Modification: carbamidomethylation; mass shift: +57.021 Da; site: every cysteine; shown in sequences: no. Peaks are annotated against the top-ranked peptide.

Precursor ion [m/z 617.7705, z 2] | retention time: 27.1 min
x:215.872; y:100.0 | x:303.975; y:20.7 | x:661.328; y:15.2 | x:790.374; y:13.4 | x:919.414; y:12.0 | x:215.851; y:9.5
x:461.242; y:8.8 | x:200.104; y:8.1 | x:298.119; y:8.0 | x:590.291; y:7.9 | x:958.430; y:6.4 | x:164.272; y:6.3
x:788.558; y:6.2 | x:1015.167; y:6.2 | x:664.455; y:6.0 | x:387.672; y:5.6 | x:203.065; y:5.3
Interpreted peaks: 590.291 [y5]; 661.328 [y6]; 790.374 [y7]; 919.414 [y8]; 298.119 [b2-18]
Hits:
  EWEEAESQAR 99%
PTMs: none
Calculated mass: 1233.5262 Da
Precursor error: +0.2 ppm
Protein: Amyloid beta (A4) precursor-like protein 2 (aplp2, A0A2R8Q4V0)
Position in protein: 417-426
Taxon: Danio rerio
Order not fixed by the main ion series: E1-W2, E6-R10

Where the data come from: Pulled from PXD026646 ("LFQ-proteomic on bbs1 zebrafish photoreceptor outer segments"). The sample was prepared from Danio rerio. Conditions of this sample: material: photoreceptor outer segments (retina); genotype: bbs1 knockout; time: adult, 5 months; extract: sucrose gradient enriched outer segments. Digestion enzyme: trypsin. Spectra were acquired by HCD fragmentation; the instrument was Q Exactive HF.